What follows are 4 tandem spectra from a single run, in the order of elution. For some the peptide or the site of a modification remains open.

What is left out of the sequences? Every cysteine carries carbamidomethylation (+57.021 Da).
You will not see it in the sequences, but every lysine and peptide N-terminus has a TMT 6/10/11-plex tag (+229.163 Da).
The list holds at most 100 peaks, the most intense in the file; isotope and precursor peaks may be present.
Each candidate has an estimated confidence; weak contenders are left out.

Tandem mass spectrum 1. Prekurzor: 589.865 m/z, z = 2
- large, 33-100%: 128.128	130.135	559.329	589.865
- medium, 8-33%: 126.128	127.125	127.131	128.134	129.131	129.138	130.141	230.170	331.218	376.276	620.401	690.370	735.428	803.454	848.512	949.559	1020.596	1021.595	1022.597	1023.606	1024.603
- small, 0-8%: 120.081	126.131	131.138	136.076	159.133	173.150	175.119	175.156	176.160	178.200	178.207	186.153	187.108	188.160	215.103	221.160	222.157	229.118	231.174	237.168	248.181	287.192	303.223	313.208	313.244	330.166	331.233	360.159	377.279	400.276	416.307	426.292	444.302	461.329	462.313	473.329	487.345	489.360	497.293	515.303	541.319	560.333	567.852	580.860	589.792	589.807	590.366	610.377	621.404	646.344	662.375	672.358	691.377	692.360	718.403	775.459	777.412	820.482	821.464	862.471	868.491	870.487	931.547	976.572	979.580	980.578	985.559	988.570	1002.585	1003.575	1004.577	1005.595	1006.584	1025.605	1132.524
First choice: no confident match
Measured neutral mass: 1177.715 Da

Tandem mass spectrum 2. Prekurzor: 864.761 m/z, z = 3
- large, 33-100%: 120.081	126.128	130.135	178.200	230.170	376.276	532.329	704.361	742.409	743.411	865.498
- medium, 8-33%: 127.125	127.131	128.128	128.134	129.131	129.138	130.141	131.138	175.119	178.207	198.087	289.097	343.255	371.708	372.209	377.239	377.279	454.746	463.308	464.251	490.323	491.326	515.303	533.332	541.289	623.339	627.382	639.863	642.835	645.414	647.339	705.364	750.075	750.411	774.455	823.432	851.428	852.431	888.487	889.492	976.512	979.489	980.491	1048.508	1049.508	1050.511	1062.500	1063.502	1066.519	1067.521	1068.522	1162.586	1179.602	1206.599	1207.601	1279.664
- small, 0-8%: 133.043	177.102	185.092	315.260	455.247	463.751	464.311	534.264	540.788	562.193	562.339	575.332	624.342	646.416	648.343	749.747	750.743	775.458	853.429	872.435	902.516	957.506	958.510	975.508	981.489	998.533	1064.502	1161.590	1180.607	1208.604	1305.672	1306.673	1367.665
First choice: unknown
Measured neutral mass: 2591.261 Da

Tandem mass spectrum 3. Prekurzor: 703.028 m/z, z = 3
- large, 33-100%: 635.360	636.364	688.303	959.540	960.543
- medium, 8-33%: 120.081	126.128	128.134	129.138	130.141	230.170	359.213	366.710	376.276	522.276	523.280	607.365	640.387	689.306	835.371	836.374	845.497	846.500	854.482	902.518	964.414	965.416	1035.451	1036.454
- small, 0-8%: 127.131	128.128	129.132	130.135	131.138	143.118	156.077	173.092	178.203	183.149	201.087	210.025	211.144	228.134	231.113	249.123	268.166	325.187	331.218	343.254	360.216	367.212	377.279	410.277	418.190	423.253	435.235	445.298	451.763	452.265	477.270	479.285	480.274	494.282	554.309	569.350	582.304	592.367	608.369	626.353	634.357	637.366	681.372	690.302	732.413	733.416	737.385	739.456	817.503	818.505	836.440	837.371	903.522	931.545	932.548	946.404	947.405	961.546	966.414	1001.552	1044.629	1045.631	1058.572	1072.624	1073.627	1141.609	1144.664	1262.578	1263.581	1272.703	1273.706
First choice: no reliable match
Measured neutral mass: 2106.062 Da

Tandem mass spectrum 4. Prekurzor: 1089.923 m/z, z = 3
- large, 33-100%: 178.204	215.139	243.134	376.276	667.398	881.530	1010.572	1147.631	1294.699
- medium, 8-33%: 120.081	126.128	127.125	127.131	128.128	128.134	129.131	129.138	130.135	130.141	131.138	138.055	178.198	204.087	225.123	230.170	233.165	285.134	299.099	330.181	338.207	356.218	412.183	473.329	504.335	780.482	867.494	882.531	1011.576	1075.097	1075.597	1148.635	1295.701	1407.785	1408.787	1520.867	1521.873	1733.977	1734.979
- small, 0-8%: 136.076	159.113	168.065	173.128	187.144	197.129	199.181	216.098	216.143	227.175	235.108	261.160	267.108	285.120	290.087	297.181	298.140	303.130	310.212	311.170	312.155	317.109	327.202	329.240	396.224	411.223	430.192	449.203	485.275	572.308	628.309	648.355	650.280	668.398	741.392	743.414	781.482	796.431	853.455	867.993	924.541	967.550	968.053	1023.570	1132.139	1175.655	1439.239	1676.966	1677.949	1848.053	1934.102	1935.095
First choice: unidentified
Measured neutral mass: 3266.747 Da

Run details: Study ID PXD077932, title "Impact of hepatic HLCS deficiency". Organism of origin: Mus musculus. The peptides result from digestion with trypsin. Fragmentation by HCD; spectra measured on Orbitrap Fusion Lumos.